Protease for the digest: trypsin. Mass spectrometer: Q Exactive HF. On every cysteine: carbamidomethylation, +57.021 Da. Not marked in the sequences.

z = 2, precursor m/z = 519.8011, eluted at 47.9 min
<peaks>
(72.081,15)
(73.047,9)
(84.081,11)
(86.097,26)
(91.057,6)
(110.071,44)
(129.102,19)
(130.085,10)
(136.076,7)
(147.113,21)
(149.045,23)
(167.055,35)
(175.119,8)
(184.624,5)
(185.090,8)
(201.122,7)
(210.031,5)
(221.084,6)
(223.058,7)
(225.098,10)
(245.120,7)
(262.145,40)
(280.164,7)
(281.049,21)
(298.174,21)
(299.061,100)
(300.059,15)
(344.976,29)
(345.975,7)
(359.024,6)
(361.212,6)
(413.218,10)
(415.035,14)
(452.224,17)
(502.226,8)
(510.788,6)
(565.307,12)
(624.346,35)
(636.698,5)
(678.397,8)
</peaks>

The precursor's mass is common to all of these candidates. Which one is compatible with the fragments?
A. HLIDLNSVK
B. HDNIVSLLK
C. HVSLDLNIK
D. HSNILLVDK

The answer is D.

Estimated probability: 0.99
Fragment assignments:
- 110.07: Imm-H
- 86.10: Imm-L/I
- 147.11: y1
- 129.10: y1-H2O
- 452.22: b4
- 72.08: Imm-V
- 565.31: b5
- 84.08: Imm-K-NH3
- 130.09: y1-NH3
- 225.10: b2
- 678.40: b6
- 361.21: y3
- 510.79: precursor-H2O 2+